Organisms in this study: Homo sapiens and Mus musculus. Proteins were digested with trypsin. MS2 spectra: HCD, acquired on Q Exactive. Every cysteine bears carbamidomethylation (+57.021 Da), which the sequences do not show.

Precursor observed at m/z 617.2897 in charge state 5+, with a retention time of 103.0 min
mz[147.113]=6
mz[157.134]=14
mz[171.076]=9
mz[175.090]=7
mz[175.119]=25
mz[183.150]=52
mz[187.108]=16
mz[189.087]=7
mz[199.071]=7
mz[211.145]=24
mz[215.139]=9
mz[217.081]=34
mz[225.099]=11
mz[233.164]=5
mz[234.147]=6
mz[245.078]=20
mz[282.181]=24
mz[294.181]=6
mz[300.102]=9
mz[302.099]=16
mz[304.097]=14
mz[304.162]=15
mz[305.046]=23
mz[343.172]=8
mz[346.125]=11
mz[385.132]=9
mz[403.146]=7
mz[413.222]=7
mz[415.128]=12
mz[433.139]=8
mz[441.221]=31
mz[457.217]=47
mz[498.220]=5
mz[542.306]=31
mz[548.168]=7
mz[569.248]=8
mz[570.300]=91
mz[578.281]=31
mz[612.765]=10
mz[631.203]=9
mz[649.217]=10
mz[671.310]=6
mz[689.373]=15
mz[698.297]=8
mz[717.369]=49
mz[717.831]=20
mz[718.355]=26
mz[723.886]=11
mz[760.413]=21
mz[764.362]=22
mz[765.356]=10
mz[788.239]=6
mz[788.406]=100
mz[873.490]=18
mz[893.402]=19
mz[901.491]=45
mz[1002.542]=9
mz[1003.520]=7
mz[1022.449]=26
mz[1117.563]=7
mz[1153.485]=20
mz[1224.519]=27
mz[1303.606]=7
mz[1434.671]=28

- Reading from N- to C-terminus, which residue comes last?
  R, arginine.

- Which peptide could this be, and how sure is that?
  RGENLFAITDEGMDVPLAMEEWHHER - secure

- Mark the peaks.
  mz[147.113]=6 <none>
mz[157.134]=14 <none>
mz[171.076]=9 <none>
mz[175.090]=7 <none>
mz[175.119]=25 <y1>
mz[183.150]=52 <PL-CO internal>
mz[187.108]=16 <none>
mz[189.087]=7 <TD-CO internal>
mz[199.071]=7 <TD-H2O internal>
mz[211.145]=24 <PL internal>
mz[215.139]=9 <IT internal>
mz[217.081]=34 <TD internal>
mz[225.099]=11 <none>
mz[233.164]=5 <none>
mz[234.147]=6 <none>
mz[245.078]=20 <DE internal>
mz[282.181]=24 <PLA internal>
mz[294.181]=6 <none>
mz[300.102]=9 <none>
mz[302.099]=16 <DEG internal>
mz[304.097]=14 <GMD internal>
mz[304.162]=15 <y2>
mz[305.046]=23 <none>
mz[343.172]=8 <b3>
mz[346.125]=11 <TDE internal>
mz[385.132]=9 <none>
mz[403.146]=7 <TDEG internal>
mz[413.222]=7 <PLAM internal>
mz[415.128]=12 <none>
mz[433.139]=8 <DEGM internal>
mz[441.221]=31 <y3>
mz[457.217]=47 <b4>
mz[498.220]=5 <none>
mz[542.306]=31 <a5>
mz[548.168]=7 <none>
mz[569.248]=8 <none>
mz[570.300]=91 <b5>
mz[578.281]=31 <y4>
mz[612.765]=10 <y9^2+>
mz[631.203]=9 <none>
mz[649.217]=10 <none>
mz[671.310]=6 <PLAMEE internal>
mz[689.373]=15 <a6>
mz[698.297]=8 <none>
mz[717.369]=49 <b6>
mz[717.831]=20 <b13^2+>
mz[718.355]=26 <none>
mz[723.886]=11 <none>
mz[760.413]=21 <a7>
mz[764.362]=22 <y5>
mz[765.356]=10 <none>
mz[788.239]=6 <none>
mz[788.406]=100 <b7>
mz[873.490]=18 <a8>
mz[893.402]=19 <y6>
mz[901.491]=45 <b8>
mz[1002.542]=9 <b9>
mz[1003.520]=7 <none>
mz[1022.449]=26 <y7>
mz[1117.563]=7 <b10>
mz[1153.485]=20 <y8>
mz[1224.519]=27 <y9>
mz[1303.606]=7 <none>
mz[1434.671]=28 <b13>

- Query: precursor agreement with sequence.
  The m/z should be 617.2887 in theory, so the error is +1.6 ppm.

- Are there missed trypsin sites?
  1 missed, following R1.

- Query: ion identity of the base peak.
  Identity of m/z 788.406: b7 - the first 7 residues (RGENLFA), charge 1+.